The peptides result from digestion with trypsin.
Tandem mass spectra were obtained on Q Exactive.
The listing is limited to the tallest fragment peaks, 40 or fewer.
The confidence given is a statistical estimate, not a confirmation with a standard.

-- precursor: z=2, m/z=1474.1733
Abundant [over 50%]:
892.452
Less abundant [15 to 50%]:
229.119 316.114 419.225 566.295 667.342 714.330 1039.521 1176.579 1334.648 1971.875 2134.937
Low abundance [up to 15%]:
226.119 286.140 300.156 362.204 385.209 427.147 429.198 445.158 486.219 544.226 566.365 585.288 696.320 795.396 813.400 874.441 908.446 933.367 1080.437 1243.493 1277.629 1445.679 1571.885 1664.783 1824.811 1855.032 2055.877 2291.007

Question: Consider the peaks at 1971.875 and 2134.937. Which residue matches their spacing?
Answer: Gap: 163.062 | Match: tyrosine (Y) | Residue mass: 163.063

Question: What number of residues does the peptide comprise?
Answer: It has 26 residues.

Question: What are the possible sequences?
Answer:
- VEAEDLGVYYC(+57.02)WQGTHFPQTFGGGTK (99%)

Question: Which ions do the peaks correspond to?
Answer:
m/z 892.45: y9+
m/z 419.23: y5+
m/z 1039.52: y10+
m/z 229.12: b2+
m/z 2134.94: y18+
m/z 667.34: y7+
m/z 1334.65: y13+
m/z 316.11: int(AED)
m/z 566.30: y6+
m/z 1971.88: y17+
m/z 1176.58: y11+
m/z 714.33: b7+
m/z 544.23: b5+
m/z 300.16: b3+
m/z 362.20: y4+
m/z 429.20: b4+
m/z 286.14: int(DLG)
m/z 874.44: y9-H2O+
m/z 385.21: int(DLGV)
m/z 795.40: y8+
m/z 1445.68: y14-NH3+
m/z 696.32: b7-H2O+
m/z 813.40: b8+
m/z 445.16: int(EAED)
m/z 2055.88: b17+
m/z 226.12: int(PQ)
m/z 1277.63: y12+

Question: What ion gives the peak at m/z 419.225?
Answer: The peak at m/z 419.225 is y5+: the last 5 residues (GGGTK), charge 1+.